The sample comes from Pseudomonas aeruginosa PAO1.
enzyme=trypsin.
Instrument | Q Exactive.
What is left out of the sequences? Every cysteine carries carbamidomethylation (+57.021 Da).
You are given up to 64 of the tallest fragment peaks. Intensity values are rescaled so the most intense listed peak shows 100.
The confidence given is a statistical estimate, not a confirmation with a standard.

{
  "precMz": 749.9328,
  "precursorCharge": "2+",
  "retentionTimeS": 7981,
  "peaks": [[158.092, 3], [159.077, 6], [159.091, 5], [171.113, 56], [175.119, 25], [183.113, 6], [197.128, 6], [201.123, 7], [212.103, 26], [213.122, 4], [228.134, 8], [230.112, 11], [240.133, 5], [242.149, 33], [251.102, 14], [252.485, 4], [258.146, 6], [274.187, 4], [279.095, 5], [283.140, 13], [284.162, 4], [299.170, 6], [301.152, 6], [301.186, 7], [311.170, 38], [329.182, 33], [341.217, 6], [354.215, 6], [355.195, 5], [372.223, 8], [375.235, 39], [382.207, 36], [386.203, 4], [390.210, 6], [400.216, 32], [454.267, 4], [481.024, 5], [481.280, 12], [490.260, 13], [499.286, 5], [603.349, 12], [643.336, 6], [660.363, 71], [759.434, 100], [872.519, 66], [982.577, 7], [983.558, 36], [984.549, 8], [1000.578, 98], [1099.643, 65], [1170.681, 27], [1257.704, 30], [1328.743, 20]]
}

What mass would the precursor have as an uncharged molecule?
Taking the proton mass 1.00728 off the m/z and then multiplying by 2 gives 1497.851 Da.

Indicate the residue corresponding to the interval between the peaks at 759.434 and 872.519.
For a gap of 113.085, the match is leucine or isoleucine (L/I), with residue mass 113.084.

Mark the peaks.
  158.092 y1-NH3
  159.077 internal-AS
  171.113 b2
  175.119 y1
  183.113 internal-TV-H2O
  201.123 internal-TV
  212.103 internal-ASA-H2O
  228.134 internal-VQ
  230.112 internal-ASA
  240.133 internal-VAS-H2O
  242.149 b3
  258.146 internal-VAS
  274.187 y2
  299.170 internal-AVQ
  301.186 a4
  311.170 b4-H2O
  329.182 b4
  341.217 internal-VQI
  372.223 a5
  375.235 y3
  382.207 b5-H2O
  386.203 internal-SAVQ
  400.216 b5
  481.280 b6-H2O
  490.260 y4
  499.286 b6
  603.349 y5
  643.336 y6-NH3
  660.363 y6
  759.434 y7
  872.519 y8
  982.577 y9-H2O
  983.558 y9-NH3
  1000.578 y9
  1099.643 y10
  1170.681 y11
  1257.704 y12
  1328.743 y13

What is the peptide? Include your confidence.
AVASAVQIVGLDTVR [0.99]

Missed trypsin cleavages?
No missed cleavages.

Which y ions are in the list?
y1, y2, y3, y4, y5, y6, y7, y8, y9, y10, y11, y12 and y13.